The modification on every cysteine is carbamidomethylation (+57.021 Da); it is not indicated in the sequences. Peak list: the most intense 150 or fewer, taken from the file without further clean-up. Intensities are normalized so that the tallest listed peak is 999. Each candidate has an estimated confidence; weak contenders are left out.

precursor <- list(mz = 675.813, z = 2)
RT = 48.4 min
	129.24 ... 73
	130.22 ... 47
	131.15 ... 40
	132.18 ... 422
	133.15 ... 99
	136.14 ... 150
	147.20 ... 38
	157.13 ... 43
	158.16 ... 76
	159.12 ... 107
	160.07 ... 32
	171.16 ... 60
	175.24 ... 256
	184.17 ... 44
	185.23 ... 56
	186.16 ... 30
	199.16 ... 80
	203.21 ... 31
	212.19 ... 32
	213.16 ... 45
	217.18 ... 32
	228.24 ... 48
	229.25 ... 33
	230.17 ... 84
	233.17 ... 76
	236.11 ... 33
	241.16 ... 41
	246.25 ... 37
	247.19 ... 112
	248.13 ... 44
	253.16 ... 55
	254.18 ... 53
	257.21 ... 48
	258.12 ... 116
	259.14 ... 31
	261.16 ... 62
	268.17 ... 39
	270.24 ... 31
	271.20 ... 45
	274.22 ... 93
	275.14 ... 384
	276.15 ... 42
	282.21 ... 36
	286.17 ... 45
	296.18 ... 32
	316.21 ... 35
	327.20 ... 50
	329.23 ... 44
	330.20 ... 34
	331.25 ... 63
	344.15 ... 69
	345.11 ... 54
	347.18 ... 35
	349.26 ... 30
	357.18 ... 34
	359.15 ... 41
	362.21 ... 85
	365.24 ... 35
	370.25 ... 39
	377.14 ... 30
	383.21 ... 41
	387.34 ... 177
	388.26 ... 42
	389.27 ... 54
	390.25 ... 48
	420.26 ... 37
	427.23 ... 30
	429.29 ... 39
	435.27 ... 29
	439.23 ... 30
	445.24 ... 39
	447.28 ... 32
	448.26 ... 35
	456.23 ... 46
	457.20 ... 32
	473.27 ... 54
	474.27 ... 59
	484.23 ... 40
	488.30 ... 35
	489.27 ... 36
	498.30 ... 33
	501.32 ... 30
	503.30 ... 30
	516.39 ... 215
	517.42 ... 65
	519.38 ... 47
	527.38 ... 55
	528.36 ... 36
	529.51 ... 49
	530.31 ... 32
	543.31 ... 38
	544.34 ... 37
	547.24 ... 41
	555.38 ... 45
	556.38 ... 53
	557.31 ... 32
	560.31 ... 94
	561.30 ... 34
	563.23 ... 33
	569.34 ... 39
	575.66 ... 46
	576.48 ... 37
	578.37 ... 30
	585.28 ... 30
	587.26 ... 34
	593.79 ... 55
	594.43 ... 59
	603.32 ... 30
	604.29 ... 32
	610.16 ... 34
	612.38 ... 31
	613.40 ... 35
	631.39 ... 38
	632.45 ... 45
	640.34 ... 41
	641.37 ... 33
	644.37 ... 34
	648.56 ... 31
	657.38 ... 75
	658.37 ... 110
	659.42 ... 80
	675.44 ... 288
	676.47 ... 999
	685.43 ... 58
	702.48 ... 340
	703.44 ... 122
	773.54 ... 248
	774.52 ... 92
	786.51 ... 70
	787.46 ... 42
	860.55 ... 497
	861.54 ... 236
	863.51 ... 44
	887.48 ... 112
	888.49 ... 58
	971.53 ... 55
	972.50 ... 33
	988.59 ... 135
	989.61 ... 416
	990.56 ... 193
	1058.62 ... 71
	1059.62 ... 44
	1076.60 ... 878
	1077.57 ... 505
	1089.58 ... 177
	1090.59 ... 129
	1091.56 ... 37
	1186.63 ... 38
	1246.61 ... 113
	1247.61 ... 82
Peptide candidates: {"NCSESAWELVR": "firm"}
Mods: only the fixed ones
Theoretical neutral mass: 1349.6034 Da
From protein: Uncharacterized protein (Tb09.160.1790, Q38FL2)
Location: 281-291
Observed mass: 1349.611 Da
Residues whose order the peaks leave open: N1-C2
Fragment annotation: 158.16 y1-NH3, 159.12 immonium W, 175.24 y1, 247.19 a2, 258.12 b2-NH3, 274.22 y2, 275.14 b2, 344.15 b3-H2O, 362.21 b3, 387.34 y3, 388.26 y3+i, 473.27 b4-H2O, 474.27 b4-NH3, 516.39 y4, 517.42 y4+i, 560.31 b5-H2O, 631.39 b6-H2O, 685.43 y5-NH3, 702.48 y5, 703.44 y5+i, 773.54 y6, 774.52 y6+i, 860.55 y7, 861.54 y7+i, 971.53 y8-H2O, 989.61 y8, 990.56 y8+i, 1058.62 y9-H2O, 1076.60 y9

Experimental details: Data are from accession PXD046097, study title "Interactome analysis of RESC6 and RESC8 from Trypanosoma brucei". Sampled organism(s): Trypanosoma brucei. The study asks how the organizer protein RESC14 shapes protein interactions within the RNA editing substrate binding complex in Trypanosoma brucei mitochondria. RESC6 and RESC8 were TurboID-tagged in a RESC14 RNAi background, biotinylated mitochondrial proteins were pulled down with streptavidin, and the parental 29-13 cells served as the negative control. The sample: strain: procyclic form 29-13; material: mitochondrial extract; extract: streptavidin pulldown of biotinylated proteins; genotype: RESC6-TurboID, RESC14 RNAi. Cleaved with trypsin. Mass spectrometer Orbitrap Fusion Lumos, fragmentation HCD. Low-resolution MS/MS; allow 0.5 m/z on fragment masses.